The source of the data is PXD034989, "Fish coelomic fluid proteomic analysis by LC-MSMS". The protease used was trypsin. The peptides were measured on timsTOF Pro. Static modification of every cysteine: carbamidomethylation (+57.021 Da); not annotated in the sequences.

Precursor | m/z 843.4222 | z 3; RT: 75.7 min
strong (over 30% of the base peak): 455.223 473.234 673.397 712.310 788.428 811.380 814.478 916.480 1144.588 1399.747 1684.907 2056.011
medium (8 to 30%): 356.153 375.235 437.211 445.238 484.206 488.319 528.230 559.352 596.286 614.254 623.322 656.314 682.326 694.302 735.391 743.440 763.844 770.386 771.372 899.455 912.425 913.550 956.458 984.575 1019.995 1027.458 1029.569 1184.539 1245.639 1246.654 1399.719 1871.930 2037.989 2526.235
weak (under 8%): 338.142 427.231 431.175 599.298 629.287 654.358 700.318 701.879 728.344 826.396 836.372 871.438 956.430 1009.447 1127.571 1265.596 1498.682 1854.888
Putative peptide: TAGGSVPSPSDIDVTDIQDNALTVR (very high, 99%)
Modified residues: none
Molecular formula: C105H174N30O42
Precursor error: +1.8 ppm
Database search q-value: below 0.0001
Observed mass: 2527.245 Da
Residues the ladder does not order: T1-V6, P7-S8, P9-D11, I12-D13, T23-R25
Peak assignments: y3 = 375.235 | y4 = 488.319 | y5 = 559.352 | y6 = 673.397 | y7 = 788.428 | y8 = 916.480 | y9 = 1029.569 | y10 = 1144.588 | y11 = 1245.639 | y11^2 = 623.322 | y17 = 1871.930 | y19 = 2056.011 | b6 = 473.234 | b11 = 956.430 | b13 = 1184.539 | y8-NH3 = 899.455 | y10-NH3 = 1127.571 | y17-NH3 = 1854.888 | y19-H2O = 2037.989 | y19-NH3^2 = 1019.995 | b5-H2O = 356.153 | b6-H2O = 455.223 | b14-H2O = 1265.596 | a6 = 445.238 | SDID internal = 431.175 | PSPSD internal = 484.206 | PSDID internal = 528.230
Likely co-fragmented peptide: ITAPDMAAVAGAANVAIK (2+, m/z 842.46): y8 = 743.440 | b8 = 771.372 | y9 = 814.478 | y11 = 984.575